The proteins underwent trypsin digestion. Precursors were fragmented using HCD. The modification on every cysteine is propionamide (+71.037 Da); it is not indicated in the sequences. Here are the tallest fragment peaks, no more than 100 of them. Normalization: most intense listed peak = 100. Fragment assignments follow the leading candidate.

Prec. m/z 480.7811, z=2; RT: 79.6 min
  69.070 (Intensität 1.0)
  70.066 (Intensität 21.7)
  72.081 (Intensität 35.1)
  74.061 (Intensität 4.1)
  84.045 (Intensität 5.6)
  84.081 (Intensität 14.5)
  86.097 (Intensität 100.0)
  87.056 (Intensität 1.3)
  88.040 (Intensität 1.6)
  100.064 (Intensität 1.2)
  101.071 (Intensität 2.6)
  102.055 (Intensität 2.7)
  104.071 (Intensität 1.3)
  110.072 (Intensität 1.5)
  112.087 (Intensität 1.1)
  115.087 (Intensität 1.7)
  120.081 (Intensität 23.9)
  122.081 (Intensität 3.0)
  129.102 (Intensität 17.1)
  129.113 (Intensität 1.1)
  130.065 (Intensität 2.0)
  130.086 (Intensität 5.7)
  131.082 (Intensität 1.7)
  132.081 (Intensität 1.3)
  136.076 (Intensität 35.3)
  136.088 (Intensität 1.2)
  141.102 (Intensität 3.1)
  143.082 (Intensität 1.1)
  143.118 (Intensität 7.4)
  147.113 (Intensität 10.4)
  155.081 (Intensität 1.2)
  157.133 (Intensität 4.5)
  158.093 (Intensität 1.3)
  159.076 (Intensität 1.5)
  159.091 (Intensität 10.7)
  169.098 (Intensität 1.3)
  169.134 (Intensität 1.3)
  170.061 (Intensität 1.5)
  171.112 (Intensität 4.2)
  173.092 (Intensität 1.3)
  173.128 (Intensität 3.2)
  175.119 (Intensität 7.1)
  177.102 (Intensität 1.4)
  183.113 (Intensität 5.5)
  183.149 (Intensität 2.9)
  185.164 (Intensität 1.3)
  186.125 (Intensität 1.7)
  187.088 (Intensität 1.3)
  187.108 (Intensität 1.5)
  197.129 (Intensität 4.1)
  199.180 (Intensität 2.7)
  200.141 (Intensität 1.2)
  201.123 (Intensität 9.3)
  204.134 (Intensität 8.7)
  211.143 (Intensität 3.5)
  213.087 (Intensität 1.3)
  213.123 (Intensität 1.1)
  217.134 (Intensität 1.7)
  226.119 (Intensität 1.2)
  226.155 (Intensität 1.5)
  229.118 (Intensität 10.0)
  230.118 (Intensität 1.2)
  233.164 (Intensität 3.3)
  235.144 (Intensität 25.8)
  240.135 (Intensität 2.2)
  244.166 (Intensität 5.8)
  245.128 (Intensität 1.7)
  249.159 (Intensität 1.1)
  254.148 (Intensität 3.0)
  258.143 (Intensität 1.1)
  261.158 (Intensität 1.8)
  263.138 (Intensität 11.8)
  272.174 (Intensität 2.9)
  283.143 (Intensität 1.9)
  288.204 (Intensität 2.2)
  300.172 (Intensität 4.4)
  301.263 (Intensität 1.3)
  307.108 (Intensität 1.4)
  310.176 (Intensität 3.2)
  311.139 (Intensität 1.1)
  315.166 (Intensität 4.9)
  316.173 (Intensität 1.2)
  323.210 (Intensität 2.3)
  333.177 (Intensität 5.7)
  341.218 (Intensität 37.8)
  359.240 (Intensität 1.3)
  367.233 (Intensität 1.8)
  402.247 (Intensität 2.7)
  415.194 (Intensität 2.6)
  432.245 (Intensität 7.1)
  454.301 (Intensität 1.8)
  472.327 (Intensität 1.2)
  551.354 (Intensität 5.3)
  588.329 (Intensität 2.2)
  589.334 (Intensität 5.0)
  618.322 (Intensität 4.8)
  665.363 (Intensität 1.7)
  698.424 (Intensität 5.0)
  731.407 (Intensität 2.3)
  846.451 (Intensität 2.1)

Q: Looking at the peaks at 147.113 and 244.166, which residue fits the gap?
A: Taking the difference yields 97.053, in agreement with proline (P), residue mass 97.053.

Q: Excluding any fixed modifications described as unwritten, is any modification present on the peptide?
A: No modification to report.

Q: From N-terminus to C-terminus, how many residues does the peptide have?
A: 8 amino acid residues.

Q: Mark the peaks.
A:
| m/z | ion |
|---|---|
| 147.113 | y1 +K |
| 244.166 | y2 +P |
| 341.218 | y3 +P |
| 454.301 | y4 +L |
| 551.354 | y5 +P |
| 698.424 | y6 +F |
| 263.138 | b2 +VY |
| 129.102 | y1-H2O |
| 130.086 | y1-NH3 |
| 226.155 | y2-H2O |
| 323.210 | y3-H2O |
| 245.128 | b2-H2O |
| 235.144 | a2 |
| 183.149 | internal-PL-CO |
| 211.143 | internal-PL |
| 283.143 | internal-YF-CO |
| 311.139 | internal-YF |
| 70.066 | immonium P |
| 72.081 | immonium V |
| 84.081 | immonium K-NH3 |
| 86.097 | immonium L/I |
| 120.081 | immonium F |
| 136.076 | immonium Y |

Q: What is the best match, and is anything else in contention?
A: {"VYFPLPPK": 0.99}